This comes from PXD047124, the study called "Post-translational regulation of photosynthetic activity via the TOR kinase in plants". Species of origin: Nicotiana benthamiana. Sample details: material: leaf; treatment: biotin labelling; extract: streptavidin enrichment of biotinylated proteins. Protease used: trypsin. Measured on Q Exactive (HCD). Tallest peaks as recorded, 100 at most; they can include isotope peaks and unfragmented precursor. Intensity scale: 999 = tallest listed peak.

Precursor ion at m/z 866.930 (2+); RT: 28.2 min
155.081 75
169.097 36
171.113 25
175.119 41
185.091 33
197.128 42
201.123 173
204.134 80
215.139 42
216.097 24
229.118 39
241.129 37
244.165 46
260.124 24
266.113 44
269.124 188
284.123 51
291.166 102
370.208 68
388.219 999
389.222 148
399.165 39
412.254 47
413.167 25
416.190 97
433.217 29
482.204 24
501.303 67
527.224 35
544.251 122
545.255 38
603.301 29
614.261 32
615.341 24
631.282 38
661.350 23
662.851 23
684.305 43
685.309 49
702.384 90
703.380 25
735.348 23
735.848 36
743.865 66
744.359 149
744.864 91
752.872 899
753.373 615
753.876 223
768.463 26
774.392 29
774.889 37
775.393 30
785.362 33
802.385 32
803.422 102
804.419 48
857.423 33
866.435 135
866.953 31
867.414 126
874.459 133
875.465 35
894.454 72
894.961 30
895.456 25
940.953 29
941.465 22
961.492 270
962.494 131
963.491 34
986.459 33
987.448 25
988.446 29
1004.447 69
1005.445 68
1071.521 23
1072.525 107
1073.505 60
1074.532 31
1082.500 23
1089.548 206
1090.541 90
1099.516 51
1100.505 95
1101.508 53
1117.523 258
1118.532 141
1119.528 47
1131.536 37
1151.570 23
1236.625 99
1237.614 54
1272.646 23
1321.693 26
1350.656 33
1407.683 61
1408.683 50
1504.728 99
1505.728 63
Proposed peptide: DIPGNFQSATSNIPSGK
Confidence: almost certain
Modifications: none; Formula: C74H117N21O27; Calculated mass: 1731.8428 Da; Share of listed intensity explained: 70%; Bond coverage: 14 of 16; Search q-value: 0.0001
Peak identities: int. PG at 155.08, int. PS at 185.09, a(2)+ at 201.12, y(2)+ at 204.13, int. QS at 216.10, b(2)+ at 229.12, int. SAT at 260.12, int. PGN at 269.12, y(3)+ at 291.17, y(4)-H2O+ at 370.21, y(4)+ at 388.22, y(4)+ isotope at 389.22, int. PGNF at 416.19, y(5)+ at 501.30, int. PGNFQ at 544.25, int. PGNFQ isotope at 545.26, y(6)+ at 615.34, int. PGNFQS at 631.28, y(7)+ at 702.38, y(15)-H2O++ at 743.87, y(15)-NH3++ at 744.36, y(15)-NH3++ isotope at 744.86, y(15)++ at 752.87, y(15)++ isotope at 753.37, y(15)++ 2nd isotope at 753.88, y(8)+ at 803.42, y(8)+ isotope at 804.42, y(9)-NH3+ at 857.42, y(9)+ at 874.46, y(9)+ isotope at 875.47, y(10)+ at 961.49, y(10)+ isotope at 962.49, y(10)+ 2nd isotope at 963.49, y(11)-NH3+ at 1072.53, y(11)+ at 1089.55, b(11)-H2O+ at 1100.51, b(11)-H2O+ isotope at 1101.51, y(12)+ at 1236.63, y(13)+ at 1350.66, y(14)+ at 1407.68, y(14)+ isotope at 1408.68, y(15)+ at 1504.73, y(15)+ isotope at 1505.73